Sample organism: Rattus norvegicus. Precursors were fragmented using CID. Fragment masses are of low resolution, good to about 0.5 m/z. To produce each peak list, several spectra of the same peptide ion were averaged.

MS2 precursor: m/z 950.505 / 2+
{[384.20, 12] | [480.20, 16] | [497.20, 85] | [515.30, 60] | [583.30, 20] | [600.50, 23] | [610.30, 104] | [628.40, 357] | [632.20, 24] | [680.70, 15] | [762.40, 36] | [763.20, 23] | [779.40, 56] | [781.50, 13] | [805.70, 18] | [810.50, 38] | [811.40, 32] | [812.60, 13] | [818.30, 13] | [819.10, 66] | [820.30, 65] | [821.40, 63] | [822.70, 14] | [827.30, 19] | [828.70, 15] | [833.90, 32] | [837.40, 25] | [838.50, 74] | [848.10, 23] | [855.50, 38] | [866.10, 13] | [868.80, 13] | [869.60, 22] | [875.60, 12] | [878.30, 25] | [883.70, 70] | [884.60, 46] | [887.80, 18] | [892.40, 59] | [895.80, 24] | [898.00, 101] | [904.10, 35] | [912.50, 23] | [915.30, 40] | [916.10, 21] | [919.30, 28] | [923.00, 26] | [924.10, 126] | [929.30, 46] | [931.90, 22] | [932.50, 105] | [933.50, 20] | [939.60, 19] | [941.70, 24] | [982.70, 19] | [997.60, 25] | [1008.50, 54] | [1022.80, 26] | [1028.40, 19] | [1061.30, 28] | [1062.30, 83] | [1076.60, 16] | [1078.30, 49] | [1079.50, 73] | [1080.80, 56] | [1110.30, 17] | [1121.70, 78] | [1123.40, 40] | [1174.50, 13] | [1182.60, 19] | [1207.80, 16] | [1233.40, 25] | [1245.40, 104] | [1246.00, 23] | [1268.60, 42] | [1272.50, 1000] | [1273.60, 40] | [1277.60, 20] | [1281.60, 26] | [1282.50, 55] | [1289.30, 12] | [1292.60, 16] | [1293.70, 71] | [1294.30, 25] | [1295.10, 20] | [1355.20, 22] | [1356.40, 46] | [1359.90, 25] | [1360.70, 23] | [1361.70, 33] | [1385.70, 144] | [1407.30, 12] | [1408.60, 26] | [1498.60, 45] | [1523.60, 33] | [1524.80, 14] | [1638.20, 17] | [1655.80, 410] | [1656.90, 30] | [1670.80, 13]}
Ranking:
1. SAGWIIPIGLLFC(+57.02)NLPE, very high
Mods: carbamidomethylation on C13
Calculated mass: 1898.9964 Da
Protein's organism: Rattus norvegicus
Residues the ladder does not order: S1-I5, P7-I8, G9-L10, C13-L15, P16-E17
Peak labels: 497.20 is b5-H2O, 515.30 is b5, 610.30 is b6-H2O, 628.40 is b6, 632.20 is y5, 779.40 is y6, 810.50 is a8, 838.50 is b8, 892.40 is y7, 1008.50 is b10, 1062.30 is y9, 1121.70 is b11, 1268.60 is b12, 1272.50 is y11, 1273.60 is y11 isotope, 1385.70 is y12, 1655.80 is b15, 1656.90 is b15 isotope